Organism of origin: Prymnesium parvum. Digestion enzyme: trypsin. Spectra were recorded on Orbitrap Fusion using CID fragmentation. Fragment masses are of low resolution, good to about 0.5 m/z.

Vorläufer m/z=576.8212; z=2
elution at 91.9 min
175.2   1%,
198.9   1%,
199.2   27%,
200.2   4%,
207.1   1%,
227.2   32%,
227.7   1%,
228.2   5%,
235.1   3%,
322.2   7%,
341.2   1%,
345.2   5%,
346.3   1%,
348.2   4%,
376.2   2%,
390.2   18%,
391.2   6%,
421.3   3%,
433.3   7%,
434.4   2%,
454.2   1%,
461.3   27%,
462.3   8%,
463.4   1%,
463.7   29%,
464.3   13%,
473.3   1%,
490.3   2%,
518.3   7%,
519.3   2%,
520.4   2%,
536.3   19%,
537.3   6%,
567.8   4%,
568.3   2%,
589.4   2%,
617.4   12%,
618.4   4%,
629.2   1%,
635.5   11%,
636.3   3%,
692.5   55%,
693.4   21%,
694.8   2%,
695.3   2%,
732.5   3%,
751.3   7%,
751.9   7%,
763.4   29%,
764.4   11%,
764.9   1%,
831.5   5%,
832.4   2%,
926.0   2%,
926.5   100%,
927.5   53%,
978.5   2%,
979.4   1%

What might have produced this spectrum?
LIYAGVDVFR
ID confidence: 99%

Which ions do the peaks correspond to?
175.2 (y_1) | 199.2 (a_2) | 227.2 (b_2) | 322.2 (y_2) | 390.2 (b_3) | 391.2 (b_3 iso1) | 421.3 (y_3) | 433.3 (a_4) | 461.3 (b_4) | 462.3 (b_4 iso1) | 463.7 (y_8^2) | 490.3 (a_5) | 536.3 (y_4) | 537.3 (y_4 iso1) | 567.8 (p-H2O^2) | 617.4 (b_6) | 635.5 (y_5) | 636.3 (y_5 iso1) | 692.5 (y_6) | 693.4 (y_6 iso1) | 732.5 (b_7) | 763.4 (y_7) | 764.4 (y_7 iso1) | 831.5 (b_8) | 832.4 (b_8 iso1) | 926.5 (y_8) | 927.5 (y_8 iso1) | 978.5 (b_9) | 979.4 (b_9 iso1)

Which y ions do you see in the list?
y1, y2, y3, y4, y5, y6, y7 and y8.

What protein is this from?
Pyruvate kinase (AB1Y20_019140, A0AB34JQV2), residues 88 to 97.

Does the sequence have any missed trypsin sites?
Missed sites: 0.

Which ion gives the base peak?
At m/z 926.5 the ion is y_8, which denotes the last 8 residues (YAGVDVFR), charge 1+.